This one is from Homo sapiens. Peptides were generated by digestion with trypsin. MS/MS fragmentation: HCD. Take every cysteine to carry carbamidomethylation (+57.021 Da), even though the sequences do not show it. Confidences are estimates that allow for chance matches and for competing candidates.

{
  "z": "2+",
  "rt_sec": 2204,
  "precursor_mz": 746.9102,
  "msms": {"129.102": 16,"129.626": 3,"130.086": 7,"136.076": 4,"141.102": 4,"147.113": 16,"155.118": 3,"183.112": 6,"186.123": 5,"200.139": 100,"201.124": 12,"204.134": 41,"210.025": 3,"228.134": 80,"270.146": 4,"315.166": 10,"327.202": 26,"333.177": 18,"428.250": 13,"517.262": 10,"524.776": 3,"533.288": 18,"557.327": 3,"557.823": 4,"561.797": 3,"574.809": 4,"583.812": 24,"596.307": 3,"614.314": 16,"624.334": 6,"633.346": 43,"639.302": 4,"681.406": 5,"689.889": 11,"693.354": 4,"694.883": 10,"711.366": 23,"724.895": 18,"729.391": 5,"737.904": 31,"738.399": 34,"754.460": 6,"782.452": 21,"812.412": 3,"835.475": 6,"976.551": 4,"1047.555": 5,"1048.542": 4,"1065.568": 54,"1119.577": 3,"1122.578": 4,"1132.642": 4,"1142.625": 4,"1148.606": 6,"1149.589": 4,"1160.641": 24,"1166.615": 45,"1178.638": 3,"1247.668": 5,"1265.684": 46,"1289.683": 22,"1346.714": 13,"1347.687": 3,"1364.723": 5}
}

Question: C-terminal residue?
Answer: K, lysine.

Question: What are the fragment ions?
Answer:
ion	m/z
y1-H2O	129.102
y1-NH3	130.086
y1	147.113
internal-VT-H2O	183.112
y2-H2O	186.123
a2	200.139
internal-VT	201.124
y2	204.134
b2	228.134
y3-H2O	315.166
b3	327.202
y3	333.177
b4	428.250
y5	517.262
y10-NH3++	524.776
y10++	533.288
y11-H2O++	574.809
y11++	583.812
y6-H2O	596.307
y6	614.314
y12-H2O++	624.334
y12++	633.346
b6	681.406
y13++	689.889
y7-H2O	693.354
y7	711.366
precursor-H2O++	737.904
precursor-NH3++	738.399
a7	754.460
b7	782.452
y8	812.412
b9	976.551
y10-H2O	1047.555
y10-NH3	1048.542
y10	1065.568
a11	1132.642
b11-H2O	1142.625
y11-H2O	1148.606
y11-NH3	1149.589
b11	1160.641
y11	1166.615
y12-H2O	1247.668
y12	1265.684
b12	1289.683
b13	1346.714

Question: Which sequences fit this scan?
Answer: NIVTPRTPPPSQ(+0.98)GK (confidence 0.99)

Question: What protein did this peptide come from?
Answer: Myelin basic protein (MBP, P02686), residues 226 to 239.

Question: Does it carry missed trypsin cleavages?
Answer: After R6; 1 in total.

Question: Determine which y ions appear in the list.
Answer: y1, y2, y3, y5, y6, y7, y8, y10, y11, y12 and y13.

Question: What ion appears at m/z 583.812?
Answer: Peak at m/z 583.812, assigned y11++: the last 11 residues (TPRTPPPSQGK), charge 2+.